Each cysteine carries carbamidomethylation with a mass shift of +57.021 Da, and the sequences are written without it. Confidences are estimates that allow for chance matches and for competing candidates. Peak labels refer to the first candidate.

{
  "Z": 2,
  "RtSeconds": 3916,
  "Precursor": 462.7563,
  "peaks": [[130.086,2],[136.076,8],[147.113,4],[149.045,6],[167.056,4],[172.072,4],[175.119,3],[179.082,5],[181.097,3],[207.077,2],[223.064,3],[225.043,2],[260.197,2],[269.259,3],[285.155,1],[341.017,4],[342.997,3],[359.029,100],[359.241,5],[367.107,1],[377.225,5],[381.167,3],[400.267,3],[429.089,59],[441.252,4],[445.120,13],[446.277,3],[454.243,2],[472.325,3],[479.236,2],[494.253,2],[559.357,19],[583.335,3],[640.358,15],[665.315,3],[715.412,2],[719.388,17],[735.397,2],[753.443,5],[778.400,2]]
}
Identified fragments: y1 +K at 147.113, y2 +I at 260.197, y3 +W at 446.277, y4 +H at 583.335, y5 +G at 640.358, y6 +L at 753.443, y6++ at 377.225, b2 +(carb)-GA at 172.072, b3 +L at 285.155, b5 +GH at 479.236, b6 +W at 665.315, b7 +I at 778.400, y1-NH3 at 130.086, precursor-NH3++ at 454.243
Candidate sequences: {"(carb)-GALGHWIK": "75%", "something else": "25%"}
Observed mass: 923.498 Da

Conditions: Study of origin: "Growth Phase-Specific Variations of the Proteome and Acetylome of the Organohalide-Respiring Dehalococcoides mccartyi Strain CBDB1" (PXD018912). The sample was sourced from Dehalococcoides mccartyi CBDB1. Sample details: strain: CBDB1; material: cells; medium: carbonate-buffered synthetic medium with acetate, hydrogen and 1,2,3-trichlorobenzene. For digestion, trypsin was used.